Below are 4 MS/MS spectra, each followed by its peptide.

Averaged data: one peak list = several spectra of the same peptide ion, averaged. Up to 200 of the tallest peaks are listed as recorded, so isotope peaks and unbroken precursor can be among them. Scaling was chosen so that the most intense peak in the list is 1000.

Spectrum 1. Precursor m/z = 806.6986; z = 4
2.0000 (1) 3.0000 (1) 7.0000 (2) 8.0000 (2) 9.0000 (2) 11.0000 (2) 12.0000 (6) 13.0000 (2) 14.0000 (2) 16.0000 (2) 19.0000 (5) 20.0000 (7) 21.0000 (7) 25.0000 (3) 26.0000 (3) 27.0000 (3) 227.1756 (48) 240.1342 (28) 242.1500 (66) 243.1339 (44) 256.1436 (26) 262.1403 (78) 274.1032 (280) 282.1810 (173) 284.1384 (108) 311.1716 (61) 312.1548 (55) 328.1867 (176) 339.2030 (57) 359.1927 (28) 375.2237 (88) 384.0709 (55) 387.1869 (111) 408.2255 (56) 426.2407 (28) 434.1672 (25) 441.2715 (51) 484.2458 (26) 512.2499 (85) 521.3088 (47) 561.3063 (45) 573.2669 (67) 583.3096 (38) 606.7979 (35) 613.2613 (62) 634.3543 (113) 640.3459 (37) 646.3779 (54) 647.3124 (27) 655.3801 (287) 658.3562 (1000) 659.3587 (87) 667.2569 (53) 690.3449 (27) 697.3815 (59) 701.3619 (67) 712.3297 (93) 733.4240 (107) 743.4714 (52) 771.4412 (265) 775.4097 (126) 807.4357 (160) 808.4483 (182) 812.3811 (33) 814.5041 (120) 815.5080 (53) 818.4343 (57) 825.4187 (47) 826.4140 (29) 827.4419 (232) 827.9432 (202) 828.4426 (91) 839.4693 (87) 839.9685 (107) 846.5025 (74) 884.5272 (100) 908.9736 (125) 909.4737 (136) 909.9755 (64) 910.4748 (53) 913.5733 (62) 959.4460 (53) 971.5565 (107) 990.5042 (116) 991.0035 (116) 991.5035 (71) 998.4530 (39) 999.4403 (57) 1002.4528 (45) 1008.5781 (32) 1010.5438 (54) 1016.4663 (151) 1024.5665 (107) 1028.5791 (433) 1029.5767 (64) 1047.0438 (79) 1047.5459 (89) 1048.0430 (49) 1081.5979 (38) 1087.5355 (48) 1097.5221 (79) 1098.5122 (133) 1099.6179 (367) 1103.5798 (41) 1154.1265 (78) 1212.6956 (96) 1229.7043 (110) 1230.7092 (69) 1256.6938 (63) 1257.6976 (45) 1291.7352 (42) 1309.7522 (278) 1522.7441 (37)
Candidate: KVTTLTRSGELPVDNFGVPLAGSLIPWIDK 90%
Peaks accounted for:
ion	m/z
y5	658.3562
y9	1028.5791
y10	1099.6179
y12^2+	655.3801
internal SGE	274.1032
y12	1309.7522
y6	771.4412
internal PLA	282.1810
internal SGEL	387.1869
internal PW	284.1384
y8	971.5565
y14^2+	733.4240
y7	884.5272
y11	1212.6956
y3	375.2237
y5 iso1	659.3587
internal PWID	512.2499
y2	262.1403
internal PVDNF	573.2669
internal LAG	242.1500
y9 iso1	1029.5767
internal PLAG	339.2030
internal PVD	312.1548
y12-H2O^2+	646.3779
internal LI	227.1756
y4	561.3063
internal EL	243.1339
y12-H2O	1291.7352
y10-H2O	1081.5979
y5-H2O	640.3459
internal PLAGS	426.2407
internal PW-CO	256.1436
internal DNFG	434.1672

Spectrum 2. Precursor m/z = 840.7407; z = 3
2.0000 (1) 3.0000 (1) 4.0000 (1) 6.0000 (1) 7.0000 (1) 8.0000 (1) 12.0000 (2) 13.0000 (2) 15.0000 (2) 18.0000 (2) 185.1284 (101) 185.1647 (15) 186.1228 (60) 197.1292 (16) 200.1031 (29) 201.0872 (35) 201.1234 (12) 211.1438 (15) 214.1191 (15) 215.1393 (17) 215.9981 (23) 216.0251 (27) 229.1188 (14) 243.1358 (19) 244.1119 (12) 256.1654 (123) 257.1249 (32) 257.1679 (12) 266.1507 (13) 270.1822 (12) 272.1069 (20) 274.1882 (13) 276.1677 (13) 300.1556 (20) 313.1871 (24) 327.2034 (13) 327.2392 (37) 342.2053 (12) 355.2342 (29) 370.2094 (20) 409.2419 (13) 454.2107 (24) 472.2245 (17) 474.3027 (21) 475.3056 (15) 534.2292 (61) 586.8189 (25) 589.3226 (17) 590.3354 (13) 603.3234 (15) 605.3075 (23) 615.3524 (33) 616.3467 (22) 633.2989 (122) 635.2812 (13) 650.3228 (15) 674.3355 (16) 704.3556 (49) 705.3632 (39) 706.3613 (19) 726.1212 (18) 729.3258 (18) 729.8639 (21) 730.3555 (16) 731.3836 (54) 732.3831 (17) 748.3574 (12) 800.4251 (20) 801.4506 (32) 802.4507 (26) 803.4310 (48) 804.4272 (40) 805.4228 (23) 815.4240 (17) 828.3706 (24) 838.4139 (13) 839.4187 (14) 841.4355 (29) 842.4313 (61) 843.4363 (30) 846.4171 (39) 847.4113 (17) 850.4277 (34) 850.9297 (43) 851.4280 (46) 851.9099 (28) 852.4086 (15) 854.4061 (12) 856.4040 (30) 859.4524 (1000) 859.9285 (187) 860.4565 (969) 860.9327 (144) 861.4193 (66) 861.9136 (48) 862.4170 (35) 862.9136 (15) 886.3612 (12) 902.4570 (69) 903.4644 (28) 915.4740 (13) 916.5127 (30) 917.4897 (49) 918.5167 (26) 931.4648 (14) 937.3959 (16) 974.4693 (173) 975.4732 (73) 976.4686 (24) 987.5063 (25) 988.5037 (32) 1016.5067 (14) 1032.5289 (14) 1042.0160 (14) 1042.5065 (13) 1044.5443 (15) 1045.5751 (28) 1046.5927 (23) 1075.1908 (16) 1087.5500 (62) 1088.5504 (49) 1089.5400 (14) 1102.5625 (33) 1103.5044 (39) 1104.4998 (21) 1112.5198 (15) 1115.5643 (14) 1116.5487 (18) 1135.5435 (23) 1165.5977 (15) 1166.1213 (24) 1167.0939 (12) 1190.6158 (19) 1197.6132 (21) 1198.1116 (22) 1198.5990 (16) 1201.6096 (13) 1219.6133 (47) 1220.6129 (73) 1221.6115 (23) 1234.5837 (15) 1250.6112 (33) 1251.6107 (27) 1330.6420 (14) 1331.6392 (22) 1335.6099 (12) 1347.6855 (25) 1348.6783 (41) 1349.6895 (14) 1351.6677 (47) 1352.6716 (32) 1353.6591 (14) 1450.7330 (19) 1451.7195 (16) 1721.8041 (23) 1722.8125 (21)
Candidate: IAAVAEDGEPC[+14.0157]VTYIGADGAGHYVK 98%
Peaks accounted for:
ion	m/z
y10	974.4693
b3	256.1654
b2	185.1284
y10 iso1	975.4732
y11	1087.5500
y7	731.3836
y11 iso1	1088.5504
y13	1351.6677
y8	846.4171
a4	327.2392
y12	1250.6112
y13 iso1	1352.6716
b9	856.4040
b4	355.2342
y12 iso1	1251.6107
y10 iso2	976.4686
y14	1450.7330
y8 iso1	847.4113
y7 iso1	732.3831
y14 iso1	1451.7195
y5	603.3234
y11 iso2	1089.5400
y13 iso2	1353.6591
y3	409.2419
b3 iso1	257.1679

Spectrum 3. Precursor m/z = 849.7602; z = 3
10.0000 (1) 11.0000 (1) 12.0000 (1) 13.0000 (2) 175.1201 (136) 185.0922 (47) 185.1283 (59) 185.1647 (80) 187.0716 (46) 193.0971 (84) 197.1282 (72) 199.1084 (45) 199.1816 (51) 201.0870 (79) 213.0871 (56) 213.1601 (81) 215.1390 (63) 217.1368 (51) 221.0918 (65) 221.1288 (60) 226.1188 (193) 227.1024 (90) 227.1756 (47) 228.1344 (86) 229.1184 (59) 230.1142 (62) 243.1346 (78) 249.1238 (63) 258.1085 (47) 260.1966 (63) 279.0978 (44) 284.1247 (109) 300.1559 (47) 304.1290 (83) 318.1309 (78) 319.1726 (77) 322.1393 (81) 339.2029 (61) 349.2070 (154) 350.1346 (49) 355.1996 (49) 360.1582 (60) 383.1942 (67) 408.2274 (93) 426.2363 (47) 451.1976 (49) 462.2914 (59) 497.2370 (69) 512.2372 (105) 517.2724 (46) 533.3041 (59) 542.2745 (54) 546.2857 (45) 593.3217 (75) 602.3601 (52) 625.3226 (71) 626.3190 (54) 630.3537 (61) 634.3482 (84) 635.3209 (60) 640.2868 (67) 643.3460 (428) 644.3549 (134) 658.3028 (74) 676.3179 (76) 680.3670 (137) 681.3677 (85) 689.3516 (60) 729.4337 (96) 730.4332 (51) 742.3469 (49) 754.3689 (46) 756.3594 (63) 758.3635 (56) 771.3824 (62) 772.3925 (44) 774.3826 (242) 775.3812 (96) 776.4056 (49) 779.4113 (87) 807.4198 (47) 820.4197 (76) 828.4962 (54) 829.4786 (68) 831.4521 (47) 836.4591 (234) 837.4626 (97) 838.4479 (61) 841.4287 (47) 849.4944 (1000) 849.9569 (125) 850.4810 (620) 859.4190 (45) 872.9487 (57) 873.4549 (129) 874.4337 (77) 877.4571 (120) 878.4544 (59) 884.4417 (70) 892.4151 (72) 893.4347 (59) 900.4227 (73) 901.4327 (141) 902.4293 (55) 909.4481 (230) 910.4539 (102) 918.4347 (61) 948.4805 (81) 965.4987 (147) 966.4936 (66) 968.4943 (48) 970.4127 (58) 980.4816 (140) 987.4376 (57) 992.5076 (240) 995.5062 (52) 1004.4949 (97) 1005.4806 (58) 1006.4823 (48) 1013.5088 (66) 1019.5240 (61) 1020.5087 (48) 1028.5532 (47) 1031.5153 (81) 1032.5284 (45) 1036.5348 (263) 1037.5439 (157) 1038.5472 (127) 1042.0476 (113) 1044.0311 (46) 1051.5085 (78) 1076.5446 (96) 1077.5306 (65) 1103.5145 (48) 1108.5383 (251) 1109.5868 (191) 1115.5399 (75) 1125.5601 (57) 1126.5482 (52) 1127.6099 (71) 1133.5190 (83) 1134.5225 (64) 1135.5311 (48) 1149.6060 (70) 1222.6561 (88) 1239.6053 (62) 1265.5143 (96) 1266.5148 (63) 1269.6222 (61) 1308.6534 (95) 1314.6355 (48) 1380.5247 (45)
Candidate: GAINWDLMPQISIGAAGW[+31.9898]TTLGSR 99%
Peaks accounted for:
ion	m/z
y11	1108.5383
y8	909.4481
b8	901.4327
y9	980.4816
y1	175.1201
y8 iso1	910.4539
y13	1308.6534
y6	634.3482
y10	1051.5085
y3	319.1726
y8-NH3	892.4151
b6-NH3	640.2868
b11	1239.6053
y5	533.3041
b8 iso1	902.4293
b5	542.2745
b10	1126.5482
y10-H2O^2+	517.2724

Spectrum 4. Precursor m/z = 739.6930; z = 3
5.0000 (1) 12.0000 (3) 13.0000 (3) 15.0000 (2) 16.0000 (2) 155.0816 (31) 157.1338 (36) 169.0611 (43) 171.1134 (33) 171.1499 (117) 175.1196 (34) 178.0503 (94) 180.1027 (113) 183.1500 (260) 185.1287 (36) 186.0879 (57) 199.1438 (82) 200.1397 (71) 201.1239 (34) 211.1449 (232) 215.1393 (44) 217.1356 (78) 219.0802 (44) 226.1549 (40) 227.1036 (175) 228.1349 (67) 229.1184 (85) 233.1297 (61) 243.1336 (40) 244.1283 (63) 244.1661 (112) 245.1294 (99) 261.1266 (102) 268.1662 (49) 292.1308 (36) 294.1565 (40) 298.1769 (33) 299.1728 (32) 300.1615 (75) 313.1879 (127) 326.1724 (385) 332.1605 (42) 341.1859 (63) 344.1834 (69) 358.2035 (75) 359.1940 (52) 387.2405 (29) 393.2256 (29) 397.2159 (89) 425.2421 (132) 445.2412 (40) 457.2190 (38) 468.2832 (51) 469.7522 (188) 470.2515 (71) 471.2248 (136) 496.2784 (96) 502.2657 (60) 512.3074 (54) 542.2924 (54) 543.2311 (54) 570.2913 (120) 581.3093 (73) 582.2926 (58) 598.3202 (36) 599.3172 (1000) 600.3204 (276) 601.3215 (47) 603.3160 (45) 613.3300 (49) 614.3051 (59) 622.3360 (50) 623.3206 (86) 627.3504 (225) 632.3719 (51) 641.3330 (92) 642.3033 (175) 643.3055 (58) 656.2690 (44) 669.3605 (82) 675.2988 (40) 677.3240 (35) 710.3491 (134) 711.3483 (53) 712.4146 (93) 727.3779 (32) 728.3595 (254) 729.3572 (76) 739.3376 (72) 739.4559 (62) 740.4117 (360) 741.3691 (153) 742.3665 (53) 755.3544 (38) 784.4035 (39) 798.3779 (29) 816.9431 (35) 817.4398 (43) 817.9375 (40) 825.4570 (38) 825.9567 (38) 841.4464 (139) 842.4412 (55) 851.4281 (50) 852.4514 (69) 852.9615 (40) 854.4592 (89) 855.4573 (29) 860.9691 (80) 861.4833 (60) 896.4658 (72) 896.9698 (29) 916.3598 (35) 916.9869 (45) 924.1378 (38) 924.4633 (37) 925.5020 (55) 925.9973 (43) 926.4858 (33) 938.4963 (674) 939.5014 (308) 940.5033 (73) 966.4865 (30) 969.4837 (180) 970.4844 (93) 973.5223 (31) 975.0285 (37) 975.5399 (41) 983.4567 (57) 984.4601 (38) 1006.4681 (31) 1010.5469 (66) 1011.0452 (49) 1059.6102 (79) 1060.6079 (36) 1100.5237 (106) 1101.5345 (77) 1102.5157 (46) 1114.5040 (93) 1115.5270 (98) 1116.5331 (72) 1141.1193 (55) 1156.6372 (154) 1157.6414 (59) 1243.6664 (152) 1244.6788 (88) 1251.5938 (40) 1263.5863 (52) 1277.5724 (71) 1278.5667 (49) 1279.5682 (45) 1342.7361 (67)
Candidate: GQYGHVVIDMY[+15.9949]PLEPGSNPK 99%
Peaks accounted for:
ion	m/z
y6	599.3172
y9	938.4963
y9 iso1	939.5014
y6 iso1	600.3204
y7	728.3595
y9^2+	469.7522
b9	969.4837
b6	642.3033
b7	741.3691
y8	841.4464
y7-H2O	710.3491
y2	244.1661
b10	1100.5237
b9 iso1	970.4844
internal LEPG	397.2159
b8	854.4592
b10 iso1	1101.5345
y7 iso1	729.3572
y6^2+	300.1615
y9 iso2	940.5033
y6-H2O	581.3093
y9^2+ iso1	470.2515
y3-NH3	341.1859
y5	502.2657
a6	614.3051
b6 iso1	643.3055
y6-NH3	582.2926
b2	186.0879
y8 iso1	842.4412
b5	543.2311
b7 iso1	742.3665
y7-H2O iso1	711.3483
y6 iso2	601.3215
b2-NH3	169.0611
internal GHV	294.1565
y4	445.2412
y2-H2O	226.1549
internal YGHV	457.2190
b8 iso1	855.4573
internal GHVV	393.2256

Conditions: Sampled organism(s): Escherichia coli. The spectra were recorded with HCD fragmentation.